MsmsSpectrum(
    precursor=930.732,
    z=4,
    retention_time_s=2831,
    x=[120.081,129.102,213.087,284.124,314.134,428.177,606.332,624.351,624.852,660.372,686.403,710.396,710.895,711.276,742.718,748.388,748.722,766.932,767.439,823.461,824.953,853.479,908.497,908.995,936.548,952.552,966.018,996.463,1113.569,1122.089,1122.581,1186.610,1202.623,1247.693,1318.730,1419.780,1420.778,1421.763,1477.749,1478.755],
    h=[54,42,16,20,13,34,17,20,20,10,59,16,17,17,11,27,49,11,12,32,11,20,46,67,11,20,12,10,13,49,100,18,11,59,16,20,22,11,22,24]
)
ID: GAKPIASLDVFCFGAPDTNPADITAPDVIHPLGIMR (90%)
Formula: C167H263N43O49S2
Calculated mass: 3718.8851 Da
Matched intensity: 76%
Source protein: Phosphoribosylformylglycinamidine synthase subunit PurL (purL, B2UP02)
Protein positions: 164-199
Protein's organism: Akkermansia muciniphila
Residues the ladder does not order: G1-D9, F11-C12, F13-A15, P16-N19, P20-D22, P26-V28, P31-R36
Fragment matches: 120.08 = b3-H2O²⁺; 213.09 = int(PD); 284.12 = int(APD); 314.13 = int(PDT); 428.18 = int(PDTN); 624.35 = y11²⁺; 624.85 = y11²⁺ isotope; 686.40 = y6; 710.40 = y13²⁺; 710.90 = y13²⁺ isotope; 748.39 = y21³⁺; 748.72 = y21³⁺ isotope; 766.93 = y14²⁺; 767.44 = y14²⁺ isotope; 823.46 = y7; 853.48 = b9; 908.50 = y17²⁺; 909.00 = y17²⁺ isotope; 936.55 = y8; 952.55 = b10; 1113.57 = y21-NH3²⁺; 1122.09 = y21²⁺; 1202.62 = b12; 1247.69 = y11; 1318.73 = y12; 1419.78 = y13; 1420.78 = y13 isotope; 1477.75 = b15; 1478.76 = b15 isotope

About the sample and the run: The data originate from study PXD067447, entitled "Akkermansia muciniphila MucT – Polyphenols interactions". Sample species: Akkermansia muciniphila ATCC BAA-835. Sample details: strain: MucT (ATCC BAA-835); material: cells; medium: basal medium; treatment: vehicle control; time: 21 h. Digestion enzyme: trypsin. Peptides were fragmented with HCD and the spectra were recorded on Orbitrap Exploris 480.